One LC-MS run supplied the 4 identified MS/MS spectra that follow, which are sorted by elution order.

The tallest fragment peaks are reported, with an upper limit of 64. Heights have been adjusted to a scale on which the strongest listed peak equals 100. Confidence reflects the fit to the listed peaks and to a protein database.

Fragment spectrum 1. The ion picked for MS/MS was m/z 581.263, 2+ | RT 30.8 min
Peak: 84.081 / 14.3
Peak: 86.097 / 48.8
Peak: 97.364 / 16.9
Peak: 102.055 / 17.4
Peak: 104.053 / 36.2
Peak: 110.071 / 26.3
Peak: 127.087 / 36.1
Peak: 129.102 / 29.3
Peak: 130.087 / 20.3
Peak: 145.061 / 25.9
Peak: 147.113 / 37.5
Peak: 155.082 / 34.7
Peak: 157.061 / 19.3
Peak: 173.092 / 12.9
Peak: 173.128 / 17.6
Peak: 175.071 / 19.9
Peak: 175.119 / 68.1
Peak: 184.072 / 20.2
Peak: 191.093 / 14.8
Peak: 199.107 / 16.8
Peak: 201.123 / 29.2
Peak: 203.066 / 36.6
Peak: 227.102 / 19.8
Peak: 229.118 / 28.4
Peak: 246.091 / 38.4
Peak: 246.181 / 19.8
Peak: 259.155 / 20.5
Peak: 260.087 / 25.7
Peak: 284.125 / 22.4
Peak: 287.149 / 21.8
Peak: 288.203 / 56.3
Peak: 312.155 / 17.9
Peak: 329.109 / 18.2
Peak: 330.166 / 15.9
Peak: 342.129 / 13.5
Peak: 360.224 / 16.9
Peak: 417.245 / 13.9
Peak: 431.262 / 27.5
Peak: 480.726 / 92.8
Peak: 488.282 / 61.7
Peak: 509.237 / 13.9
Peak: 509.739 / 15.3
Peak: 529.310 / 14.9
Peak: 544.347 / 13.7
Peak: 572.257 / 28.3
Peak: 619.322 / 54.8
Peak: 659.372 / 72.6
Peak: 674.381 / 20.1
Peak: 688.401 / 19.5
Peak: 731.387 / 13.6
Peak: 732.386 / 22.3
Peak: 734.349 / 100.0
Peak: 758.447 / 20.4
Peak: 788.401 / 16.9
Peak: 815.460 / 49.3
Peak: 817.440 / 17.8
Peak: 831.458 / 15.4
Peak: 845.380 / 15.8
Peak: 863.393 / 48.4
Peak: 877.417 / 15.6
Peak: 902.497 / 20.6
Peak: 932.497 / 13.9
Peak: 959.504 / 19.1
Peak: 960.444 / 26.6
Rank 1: GSGPEDMAEIR (0.99)
Explained intensity: 43%
Bond coverage: 9 of 10
From protein: Polyhydroxyalkonate synthesis repressor, PhaR (Pden_0960, A1B0M7)
Labelled peaks:
Peak: 84.081 / 14.3 ?
Peak: 86.097 / 48.8 imm L/I
Peak: 97.364 / 16.9 ?
Peak: 102.055 / 17.4 imm E
Peak: 104.053 / 36.2 imm M
Peak: 110.071 / 26.3 ?
Peak: 127.087 / 36.1 ?
Peak: 129.102 / 29.3 ?
Peak: 130.087 / 20.3 ?
Peak: 145.061 / 25.9 b2
Peak: 147.113 / 37.5 ?
Peak: 155.082 / 34.7 ?
Peak: 157.061 / 19.3 ?
Peak: 173.092 / 12.9 ?
Peak: 173.128 / 17.6 ?
Peak: 175.071 / 19.9 ?
Peak: 175.119 / 68.1 y1
Peak: 184.072 / 20.2 b3-18
Peak: 191.093 / 14.8 ?
Peak: 199.107 / 16.8 ?
Peak: 201.123 / 29.2 ?
Peak: 203.066 / 36.6 ?
Peak: 227.102 / 19.8 ?
Peak: 229.118 / 28.4 ?
Peak: 246.091 / 38.4 ?
Peak: 246.181 / 19.8 ?
Peak: 259.155 / 20.5 ?
Peak: 260.087 / 25.7 ?
Peak: 284.125 / 22.4 int. GPE
Peak: 287.149 / 21.8 ?
Peak: 288.203 / 56.3 y2
Peak: 312.155 / 17.9 ?
Peak: 329.109 / 18.2 ?
Peak: 330.166 / 15.9 ?
Peak: 342.129 / 13.5 int. PED
Peak: 360.224 / 16.9 ?
Peak: 417.245 / 13.9 y3
Peak: 431.262 / 27.5 ?
Peak: 480.726 / 92.8 y8^2
Peak: 488.282 / 61.7 y4
Peak: 509.237 / 13.9 y9^2
Peak: 509.739 / 15.3 y9^2 M+1
Peak: 529.310 / 14.9 ?
Peak: 544.347 / 13.7 ?
Peak: 572.257 / 28.3 precursor-18^2
Peak: 619.322 / 54.8 y5
Peak: 659.372 / 72.6 ?
Peak: 674.381 / 20.1 ?
Peak: 688.401 / 19.5 ?
Peak: 731.387 / 13.6 ?
Peak: 732.386 / 22.3 ?
Peak: 734.349 / 100.0 y6
Peak: 758.447 / 20.4 ?
Peak: 788.401 / 16.9 ?
Peak: 815.460 / 49.3 ?
Peak: 817.440 / 17.8 ?
Peak: 831.458 / 15.4 ?
Peak: 845.380 / 15.8 y7-18
Peak: 863.393 / 48.4 y7
Peak: 877.417 / 15.6 ?
Peak: 902.497 / 20.6 ?
Peak: 932.497 / 13.9 ?
Peak: 959.504 / 19.1 ?
Peak: 960.444 / 26.6 y8
Apparently also in the isolation window: SDGSGVDLANVK [z=2] - y1 = 147.113 | b2 = 203.066 | y2 = 246.181 | b3 = 260.087 | y3 = 360.224 | y4 = 431.262 | y5 = 544.347 | y6 = 659.372 | y8 = 815.460 | y9 = 902.497

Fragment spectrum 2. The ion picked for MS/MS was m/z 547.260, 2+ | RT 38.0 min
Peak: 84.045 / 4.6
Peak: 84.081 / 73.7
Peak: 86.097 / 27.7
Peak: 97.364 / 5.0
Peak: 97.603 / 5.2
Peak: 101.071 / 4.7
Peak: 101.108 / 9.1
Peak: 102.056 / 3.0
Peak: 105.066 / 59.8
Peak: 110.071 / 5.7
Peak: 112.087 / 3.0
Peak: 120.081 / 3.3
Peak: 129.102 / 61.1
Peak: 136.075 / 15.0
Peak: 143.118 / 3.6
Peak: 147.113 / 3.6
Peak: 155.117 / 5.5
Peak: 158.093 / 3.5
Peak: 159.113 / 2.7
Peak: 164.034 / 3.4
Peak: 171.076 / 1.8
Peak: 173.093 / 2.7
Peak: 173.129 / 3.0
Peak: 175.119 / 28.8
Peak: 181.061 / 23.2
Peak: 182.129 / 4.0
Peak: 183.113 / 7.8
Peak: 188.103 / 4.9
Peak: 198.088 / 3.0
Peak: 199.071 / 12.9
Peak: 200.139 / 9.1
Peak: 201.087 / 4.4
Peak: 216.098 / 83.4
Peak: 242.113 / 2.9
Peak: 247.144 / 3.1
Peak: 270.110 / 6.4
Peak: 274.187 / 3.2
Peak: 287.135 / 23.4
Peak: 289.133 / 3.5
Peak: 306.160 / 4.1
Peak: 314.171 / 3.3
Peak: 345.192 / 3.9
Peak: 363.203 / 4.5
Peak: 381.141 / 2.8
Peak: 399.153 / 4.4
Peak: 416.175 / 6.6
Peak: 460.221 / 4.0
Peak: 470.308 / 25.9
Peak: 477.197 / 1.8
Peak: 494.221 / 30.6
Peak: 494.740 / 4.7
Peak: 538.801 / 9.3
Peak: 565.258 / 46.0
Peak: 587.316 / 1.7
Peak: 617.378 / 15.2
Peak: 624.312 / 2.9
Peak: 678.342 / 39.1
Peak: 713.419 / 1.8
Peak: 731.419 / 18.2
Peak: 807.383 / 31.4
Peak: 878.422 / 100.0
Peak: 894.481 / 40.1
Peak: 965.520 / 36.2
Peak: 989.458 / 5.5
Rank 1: SQAELAGMMR (0.99)
Explained intensity: 51%
Bond coverage: 7 of 9
From protein: Glycosyl transferase, group 1 (Pden_3655, A1B878)
Labelled peaks:
Peak: 84.045 / 4.6 imm E-18
Peak: 84.081 / 73.7 ?
Peak: 86.097 / 27.7 imm L/I
Peak: 97.364 / 5.0 ?
Peak: 97.603 / 5.2 ?
Peak: 101.071 / 4.7 imm Q
Peak: 101.108 / 9.1 ?
Peak: 102.056 / 3.0 imm E
Peak: 105.066 / 59.8 ?
Peak: 110.071 / 5.7 ?
Peak: 112.087 / 3.0 imm R-17
Peak: 120.081 / 3.3 ?
Peak: 129.102 / 61.1 ?
Peak: 136.075 / 15.0 ?
Peak: 143.118 / 3.6 ?
Peak: 147.113 / 3.6 ?
Peak: 155.117 / 5.5 ?
Peak: 158.093 / 3.5 y1-17
Peak: 159.113 / 2.7 ?
Peak: 164.034 / 3.4 ?
Peak: 171.076 / 1.8 ?
Peak: 173.093 / 2.7 int. AE-28
Peak: 173.129 / 3.0 ?
Peak: 175.119 / 28.8 y1
Peak: 181.061 / 23.2 ?
Peak: 182.129 / 4.0 ?
Peak: 183.113 / 7.8 ?
Peak: 188.103 / 4.9 a2
Peak: 198.088 / 3.0 b2-18
Peak: 199.071 / 12.9 b2-17
Peak: 200.139 / 9.1 ?
Peak: 201.087 / 4.4 int. AE
Peak: 216.098 / 83.4 b2
Peak: 242.113 / 2.9 ?
Peak: 247.144 / 3.1 ?
Peak: 270.110 / 6.4 b3-17
Peak: 274.187 / 3.2 ?
Peak: 287.135 / 23.4 b3
Peak: 289.133 / 3.5 y2-17
Peak: 306.160 / 4.1 y2
Peak: 314.171 / 3.3 int. AEL
Peak: 345.192 / 3.9 ?
Peak: 363.203 / 4.5 ?
Peak: 381.141 / 2.8 ?
Peak: 399.153 / 4.4 b4-17
Peak: 416.175 / 6.6 b4
Peak: 460.221 / 4.0 ?
Peak: 470.308 / 25.9 ?
Peak: 477.197 / 1.8 y4-17
Peak: 494.221 / 30.6 y4
Peak: 494.740 / 4.7 y9-18^2
Peak: 538.801 / 9.3 ?
Peak: 565.258 / 46.0 y5
Peak: 587.316 / 1.7 ?
Peak: 617.378 / 15.2 ?
Peak: 624.312 / 2.9 ?
Peak: 678.342 / 39.1 y6
Peak: 713.419 / 1.8 ?
Peak: 731.419 / 18.2 ?
Peak: 807.383 / 31.4 y7
Peak: 878.422 / 100.0 y8
Peak: 894.481 / 40.1 ?
Peak: 965.520 / 36.2 ?
Peak: 989.458 / 5.5 y9-17
Apparently also in the isolation window: KAYNFPVVR [z=2] - b2 = 200.139 | y2 = 274.187 | b3 = 363.203 | y4 = 470.308 | y5 = 617.378 | b5 = 624.312 | y6 = 731.419 | y7 = 894.481 | y8 = 965.520

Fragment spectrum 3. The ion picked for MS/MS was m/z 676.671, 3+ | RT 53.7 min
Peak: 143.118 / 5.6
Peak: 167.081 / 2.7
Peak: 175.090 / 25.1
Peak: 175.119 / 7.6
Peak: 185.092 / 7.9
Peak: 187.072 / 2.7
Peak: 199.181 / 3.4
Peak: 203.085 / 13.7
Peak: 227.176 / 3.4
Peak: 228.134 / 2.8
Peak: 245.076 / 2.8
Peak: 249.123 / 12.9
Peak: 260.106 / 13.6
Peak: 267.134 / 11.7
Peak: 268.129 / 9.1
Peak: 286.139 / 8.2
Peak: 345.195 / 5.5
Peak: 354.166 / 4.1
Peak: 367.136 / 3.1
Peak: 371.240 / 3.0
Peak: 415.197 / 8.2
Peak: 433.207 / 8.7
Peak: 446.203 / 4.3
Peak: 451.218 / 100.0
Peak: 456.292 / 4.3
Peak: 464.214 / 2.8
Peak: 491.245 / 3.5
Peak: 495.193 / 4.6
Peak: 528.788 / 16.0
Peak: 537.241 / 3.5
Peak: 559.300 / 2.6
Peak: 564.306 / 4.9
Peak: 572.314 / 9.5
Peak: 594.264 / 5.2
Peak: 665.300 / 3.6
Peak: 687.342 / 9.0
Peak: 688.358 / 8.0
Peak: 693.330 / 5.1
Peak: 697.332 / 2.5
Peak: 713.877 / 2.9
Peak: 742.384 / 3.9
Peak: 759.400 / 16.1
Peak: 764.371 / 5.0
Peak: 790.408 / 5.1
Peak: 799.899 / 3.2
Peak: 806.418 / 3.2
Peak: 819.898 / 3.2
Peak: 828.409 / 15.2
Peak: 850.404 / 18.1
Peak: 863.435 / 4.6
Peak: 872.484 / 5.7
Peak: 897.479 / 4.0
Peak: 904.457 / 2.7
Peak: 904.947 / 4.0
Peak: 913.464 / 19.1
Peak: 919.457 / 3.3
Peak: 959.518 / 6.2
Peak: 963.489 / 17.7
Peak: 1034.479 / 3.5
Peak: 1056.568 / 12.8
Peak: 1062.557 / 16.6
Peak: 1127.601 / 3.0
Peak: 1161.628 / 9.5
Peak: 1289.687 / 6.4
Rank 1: AMGIGDGHQVVIYDNSPVR (0.99)
Explained intensity: 40%
Bond coverage: 15 of 18
From protein: 3-mercaptopyruvate sulfurtransferase (Pden_0631, A1AZP9)
Labelled peaks:
Peak: 143.118 / 5.6 ?
Peak: 167.081 / 2.7 ?
Peak: 175.090 / 25.1 a2
Peak: 175.119 / 7.6 y1
Peak: 185.092 / 7.9 ?
Peak: 187.072 / 2.7 ?
Peak: 199.181 / 3.4 ?
Peak: 203.085 / 13.7 b2
Peak: 227.176 / 3.4 ?
Peak: 228.134 / 2.8 int. GIG
Peak: 245.076 / 2.8 ?
Peak: 249.123 / 12.9 ?
Peak: 260.106 / 13.6 b3
Peak: 267.134 / 11.7 ?
Peak: 268.129 / 9.1 ?
Peak: 286.139 / 8.2 int. IGD
Peak: 345.195 / 5.5 ?
Peak: 354.166 / 4.1 ?
Peak: 367.136 / 3.1 int. GDGH
Peak: 371.240 / 3.0 y3
Peak: 415.197 / 8.2 ?
Peak: 433.207 / 8.7 ?
Peak: 446.203 / 4.3 ?
Peak: 451.218 / 100.0 ?
Peak: 456.292 / 4.3 ?
Peak: 464.214 / 2.8 ?
Peak: 491.245 / 3.5 ?
Peak: 495.193 / 4.6 ?
Peak: 528.788 / 16.0 ?
Peak: 537.241 / 3.5 ?
Peak: 559.300 / 2.6 ?
Peak: 564.306 / 4.9 ?
Peak: 572.314 / 9.5 y5
Peak: 594.264 / 5.2 ?
Peak: 665.300 / 3.6 ?
Peak: 687.342 / 9.0 y6
Peak: 688.358 / 8.0 ?
Peak: 693.330 / 5.1 ?
Peak: 697.332 / 2.5 ?
Peak: 713.877 / 2.9 y12^2
Peak: 742.384 / 3.9 y13^2
Peak: 759.400 / 16.1 ?
Peak: 764.371 / 5.0 ?
Peak: 790.408 / 5.1 ?
Peak: 799.899 / 3.2 y14^2
Peak: 806.418 / 3.2 ?
Peak: 819.898 / 3.2 y15-17^2
Peak: 828.409 / 15.2 y15^2
Peak: 850.404 / 18.1 y7
Peak: 863.435 / 4.6 ?
Peak: 872.484 / 5.7 ?
Peak: 897.479 / 4.0 ?
Peak: 904.457 / 2.7 y17-18^2
Peak: 904.947 / 4.0 y17-17^2
Peak: 913.464 / 19.1 y17^2
Peak: 919.457 / 3.3 ?
Peak: 959.518 / 6.2 ?
Peak: 963.489 / 17.7 y8
Peak: 1034.479 / 3.5 ?
Peak: 1056.568 / 12.8 ?
Peak: 1062.557 / 16.6 y9
Peak: 1127.601 / 3.0 ?
Peak: 1161.628 / 9.5 y10
Peak: 1289.687 / 6.4 y11
Apparently also in the isolation window: EPAPSLAEEIAAR [z=2] - y6 = 688.358 | y7 = 759.400 | y8 = 872.484 | y9 = 959.518 | y10 = 1056.568 | y11 = 1127.601

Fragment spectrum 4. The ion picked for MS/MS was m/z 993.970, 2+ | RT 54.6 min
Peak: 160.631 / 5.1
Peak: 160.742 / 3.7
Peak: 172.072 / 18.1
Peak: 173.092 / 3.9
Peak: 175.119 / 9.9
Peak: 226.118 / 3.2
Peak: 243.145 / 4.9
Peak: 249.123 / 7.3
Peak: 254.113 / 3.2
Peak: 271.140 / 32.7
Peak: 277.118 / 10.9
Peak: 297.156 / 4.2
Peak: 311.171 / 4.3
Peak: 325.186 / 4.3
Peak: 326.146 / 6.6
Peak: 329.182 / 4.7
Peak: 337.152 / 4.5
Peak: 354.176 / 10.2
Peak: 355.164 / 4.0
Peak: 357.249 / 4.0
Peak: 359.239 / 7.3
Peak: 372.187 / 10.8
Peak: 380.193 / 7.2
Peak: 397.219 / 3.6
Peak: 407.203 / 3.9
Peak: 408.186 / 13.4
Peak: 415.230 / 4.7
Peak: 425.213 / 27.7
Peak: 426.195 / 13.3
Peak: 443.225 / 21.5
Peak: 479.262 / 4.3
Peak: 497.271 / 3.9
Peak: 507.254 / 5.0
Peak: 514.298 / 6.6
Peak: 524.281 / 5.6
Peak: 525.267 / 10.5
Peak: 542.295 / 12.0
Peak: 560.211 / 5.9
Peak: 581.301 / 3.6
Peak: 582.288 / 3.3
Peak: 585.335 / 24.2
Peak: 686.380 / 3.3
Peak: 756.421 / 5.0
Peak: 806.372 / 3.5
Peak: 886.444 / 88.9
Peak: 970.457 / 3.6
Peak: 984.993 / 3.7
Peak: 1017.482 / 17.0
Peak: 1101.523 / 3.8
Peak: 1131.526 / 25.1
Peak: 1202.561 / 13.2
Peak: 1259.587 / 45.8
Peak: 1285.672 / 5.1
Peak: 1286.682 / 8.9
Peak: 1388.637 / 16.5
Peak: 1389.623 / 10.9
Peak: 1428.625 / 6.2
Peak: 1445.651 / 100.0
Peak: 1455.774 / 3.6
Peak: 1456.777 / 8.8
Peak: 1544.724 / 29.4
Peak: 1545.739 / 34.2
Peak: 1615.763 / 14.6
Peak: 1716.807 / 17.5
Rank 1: NGVTAVGEGANMPCTPEAIR (0.90)
From protein: Glutamate dehydrogenase (Pden_3872, A1B8U4)
Labelled peaks:
Peak: 160.631 / 5.1 ?
Peak: 160.742 / 3.7 ?
Peak: 172.072 / 18.1 b2
Peak: 173.092 / 3.9 int. TA
Peak: 175.119 / 9.9 y1
Peak: 226.118 / 3.2 ?
Peak: 243.145 / 4.9 a3
Peak: 249.123 / 7.3 ?
Peak: 254.113 / 3.2 b3-17
Peak: 271.140 / 32.7 b3
Peak: 277.118 / 10.9 ?
Peak: 297.156 / 4.2 ?
Peak: 311.171 / 4.3 ?
Peak: 325.186 / 4.3 ?
Peak: 326.146 / 6.6 ?
Peak: 329.182 / 4.7 int. GVTA
Peak: 337.152 / 4.5 ?
Peak: 354.176 / 10.2 b4-18
Peak: 355.164 / 4.0 b4-17
Peak: 357.249 / 4.0 ?
Peak: 359.239 / 7.3 y3
Peak: 372.187 / 10.8 b4
Peak: 380.193 / 7.2 ?
Peak: 397.219 / 3.6 ?
Peak: 407.203 / 3.9 ?
Peak: 408.186 / 13.4 ?
Peak: 415.230 / 4.7 a5
Peak: 425.213 / 27.7 b5-18
Peak: 426.195 / 13.3 b5-17
Peak: 443.225 / 21.5 b5
Peak: 479.262 / 4.3 ?
Peak: 497.271 / 3.9 ?
Peak: 507.254 / 5.0 ?
Peak: 514.298 / 6.6 a6
Peak: 524.281 / 5.6 b6-18
Peak: 525.267 / 10.5 b6-17
Peak: 542.295 / 12.0 b6
Peak: 560.211 / 5.9 ?
Peak: 581.301 / 3.6 b7-18
Peak: 582.288 / 3.3 b7-17
Peak: 585.335 / 24.2 y5
Peak: 686.380 / 3.3 y6
Peak: 756.421 / 5.0 ?
Peak: 806.372 / 3.5 ?
Peak: 886.444 / 88.9 y8
Peak: 970.457 / 3.6 b11
Peak: 984.993 / 3.7 ?
Peak: 1017.482 / 17.0 y9
Peak: 1101.523 / 3.8 ?
Peak: 1131.526 / 25.1 y10
Peak: 1202.561 / 13.2 y11
Peak: 1259.587 / 45.8 y12
Peak: 1285.672 / 5.1 ?
Peak: 1286.682 / 8.9 ?
Peak: 1388.637 / 16.5 y13
Peak: 1389.623 / 10.9 ?
Peak: 1428.625 / 6.2 y14-17
Peak: 1445.651 / 100.0 y14
Peak: 1455.774 / 3.6 ?
Peak: 1456.777 / 8.8 ?
Peak: 1544.724 / 29.4 y15
Peak: 1545.739 / 34.2 y15 M+1
Peak: 1615.763 / 14.6 y16
Peak: 1716.807 / 17.5 y17
Apparently also in the isolation window: QTSDVGLGQSSAVGIGGDPIK [z=2] - y3 = 357.249 | y8 = 756.421 | y14 = 1285.672 | y16 = 1455.774

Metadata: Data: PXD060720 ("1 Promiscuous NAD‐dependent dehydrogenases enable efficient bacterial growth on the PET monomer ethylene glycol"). The origin of the sample is Paracoccus denitrificans SD1. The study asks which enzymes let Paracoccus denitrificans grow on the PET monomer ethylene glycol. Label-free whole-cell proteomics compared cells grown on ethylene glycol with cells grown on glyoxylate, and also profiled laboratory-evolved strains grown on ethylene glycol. The sample: material: cells. enzyme=trypsin. The peptide ions were fragmented by HCD; the mass spectrometer was Orbitrap Exploris 480.